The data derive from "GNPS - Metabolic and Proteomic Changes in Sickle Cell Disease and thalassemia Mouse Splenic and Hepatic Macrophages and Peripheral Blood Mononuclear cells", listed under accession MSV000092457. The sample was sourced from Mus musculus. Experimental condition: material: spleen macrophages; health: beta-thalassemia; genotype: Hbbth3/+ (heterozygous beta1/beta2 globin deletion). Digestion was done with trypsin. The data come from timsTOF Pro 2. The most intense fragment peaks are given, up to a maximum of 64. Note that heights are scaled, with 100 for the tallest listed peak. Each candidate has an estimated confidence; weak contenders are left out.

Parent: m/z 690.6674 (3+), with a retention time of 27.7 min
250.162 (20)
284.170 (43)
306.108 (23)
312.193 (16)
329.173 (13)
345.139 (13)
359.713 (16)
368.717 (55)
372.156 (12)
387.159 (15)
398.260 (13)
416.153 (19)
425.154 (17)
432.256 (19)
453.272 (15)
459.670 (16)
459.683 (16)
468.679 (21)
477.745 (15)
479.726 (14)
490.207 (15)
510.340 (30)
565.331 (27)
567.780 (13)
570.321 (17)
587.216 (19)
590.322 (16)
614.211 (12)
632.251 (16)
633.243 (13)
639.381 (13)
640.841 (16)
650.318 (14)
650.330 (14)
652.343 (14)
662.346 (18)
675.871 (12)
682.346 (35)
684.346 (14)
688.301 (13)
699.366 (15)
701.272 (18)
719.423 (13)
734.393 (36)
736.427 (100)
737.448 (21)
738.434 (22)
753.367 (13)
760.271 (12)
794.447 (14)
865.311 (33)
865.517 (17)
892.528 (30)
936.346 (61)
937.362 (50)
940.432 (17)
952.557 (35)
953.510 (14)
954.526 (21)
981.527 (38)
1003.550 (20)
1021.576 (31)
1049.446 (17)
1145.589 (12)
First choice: DYHNTSM(+15.99)ALEGVPELLHK
Confidence: firm
Mods: oxidation on M7; Theoretical neutral mass: 2068.9888 Da; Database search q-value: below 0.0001; Source protein: Ankyrin repeat domain-containing protein 13A (Ankrd13a, Q80UP5); Position in protein: 98-115; Residues whose order the peaks leave open: D1-H3, N4-M7, G11-V12, H17-K18
Peak assignments:
| m/z | ion |
|---|---|
| 284.170 | y2 |
| 510.340 | y4 |
| 639.381 | y5 |
| 736.427 | y6 |
| 368.717 | y6 2+ |
| 892.528 | y8 |
| 1021.576 | y9 |
| 416.153 | b3 |
| 865.311 | b7 |
| 936.346 | b8 |
| 468.679 | b8 2+ |
| 1049.446 | b9 |
| 359.713 | y6-H2O 2+ |
| 1003.550 | y9-H2O |
| 614.211 | b5-NH3 |
| 459.670 | b8-H2O 2+ |
| 306.108 | internal-SM(+15.99)A |
| 453.272 | internal-PELL |